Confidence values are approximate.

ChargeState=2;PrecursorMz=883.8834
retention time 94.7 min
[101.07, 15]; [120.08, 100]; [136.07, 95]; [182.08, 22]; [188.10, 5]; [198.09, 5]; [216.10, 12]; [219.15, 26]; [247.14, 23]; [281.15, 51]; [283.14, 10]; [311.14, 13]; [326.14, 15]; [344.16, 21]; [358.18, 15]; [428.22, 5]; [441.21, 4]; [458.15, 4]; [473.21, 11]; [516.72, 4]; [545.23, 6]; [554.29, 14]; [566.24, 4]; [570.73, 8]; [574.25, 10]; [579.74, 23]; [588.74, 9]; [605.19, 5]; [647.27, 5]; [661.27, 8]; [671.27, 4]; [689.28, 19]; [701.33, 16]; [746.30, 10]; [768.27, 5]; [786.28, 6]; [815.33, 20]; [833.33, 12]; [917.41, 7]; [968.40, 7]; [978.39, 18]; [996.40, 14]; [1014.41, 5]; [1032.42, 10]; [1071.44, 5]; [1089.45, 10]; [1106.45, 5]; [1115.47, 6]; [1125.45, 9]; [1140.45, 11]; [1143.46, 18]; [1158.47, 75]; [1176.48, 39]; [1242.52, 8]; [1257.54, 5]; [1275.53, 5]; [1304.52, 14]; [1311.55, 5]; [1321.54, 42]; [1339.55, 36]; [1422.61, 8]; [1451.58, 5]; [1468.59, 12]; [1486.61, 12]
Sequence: NTQPIM[+15.9949]DTDGSYFVY, probability 99%
Modified residues: oxidation on M6
Calculated mass: 1765.7505 Da
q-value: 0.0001
Termini: one end was not made by the enzyme
Interpreted peaks:
mz,ion
101.07,Q immonium
120.08,F immonium
136.07,Y immonium
182.08,y1
188.10,a2
198.09,b2-H2O
216.10,b2
219.15,internal FV-CO
247.14,internal FV
281.15,y2
311.14,internal YF
326.14,b3-H2O
344.16,b3
358.18,internal PIM[+15.9949]
428.22,y3
441.21,b4
473.21,internal PIM[+15.9949]D
554.29,b5
574.25,internal PIM[+15.9949]DT
689.28,internal PIM[+15.9949]DTD
701.33,b6
917.41,b8
1014.41,b9-H2O
1032.42,b9
1071.44,b10-H2O
1089.45,b10
1158.47,b11-H2O
1176.48,b11
1311.55,a12
1321.54,b12-H2O
1339.55,b12
1422.61,b13-CH4SO
1468.59,b13-H2O
1486.61,b13

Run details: The sample was digested using trypsin. The data come from LTQ Orbitrap Elite.